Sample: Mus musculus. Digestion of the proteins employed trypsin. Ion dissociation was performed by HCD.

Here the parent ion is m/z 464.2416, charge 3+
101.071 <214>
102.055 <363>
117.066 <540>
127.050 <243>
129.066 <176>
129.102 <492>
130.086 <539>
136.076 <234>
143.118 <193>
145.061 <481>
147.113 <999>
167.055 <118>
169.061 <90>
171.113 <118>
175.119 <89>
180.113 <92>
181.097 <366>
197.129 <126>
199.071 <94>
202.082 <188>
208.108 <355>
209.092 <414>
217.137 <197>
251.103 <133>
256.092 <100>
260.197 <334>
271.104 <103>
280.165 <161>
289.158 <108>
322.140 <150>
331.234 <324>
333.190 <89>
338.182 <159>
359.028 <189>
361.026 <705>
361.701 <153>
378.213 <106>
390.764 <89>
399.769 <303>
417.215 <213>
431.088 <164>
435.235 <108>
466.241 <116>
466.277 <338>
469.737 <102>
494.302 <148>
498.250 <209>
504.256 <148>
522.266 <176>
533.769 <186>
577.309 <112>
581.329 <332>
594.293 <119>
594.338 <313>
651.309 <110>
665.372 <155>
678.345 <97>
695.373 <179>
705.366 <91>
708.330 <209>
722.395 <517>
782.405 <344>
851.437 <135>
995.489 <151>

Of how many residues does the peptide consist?
Residues: 13.

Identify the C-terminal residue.
It is lysine (K).

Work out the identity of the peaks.
a1 101.071
imm E 102.055
AG internal 129.066
y1-H2O 129.102
y1-NH3 130.086
imm Y 136.076
VA-CO internal 143.118
y1 147.113
VA internal 171.113
PV internal 197.129
b2-H2O 208.108
b2-NH3 209.092
y4-NH3²⁺ 289.158
y5²⁺ 333.190
y6²⁺ 361.701
b4-H2O 378.213
y7-H2O²⁺ 417.215
b5-H2O 435.235
y3 466.277
y8²⁺ 469.737
y9²⁺ 498.250
b6-H2O 522.266
y10²⁺ 533.769
y4-NH3 577.309
y4 594.338
b7-H2O 651.309
y5 665.372
y6-NH3 705.366
b8-H2O 708.330
y6 722.395
y7 851.437
y9 995.489

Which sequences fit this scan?
QPVAGSEGAQYRK [almost certain, 99%]
Likely also present: GSSNSYAIK (2+), giving b2 145.061, y2 260.197, y3 331.234, y5 581.329, y6 695.373, y7 782.405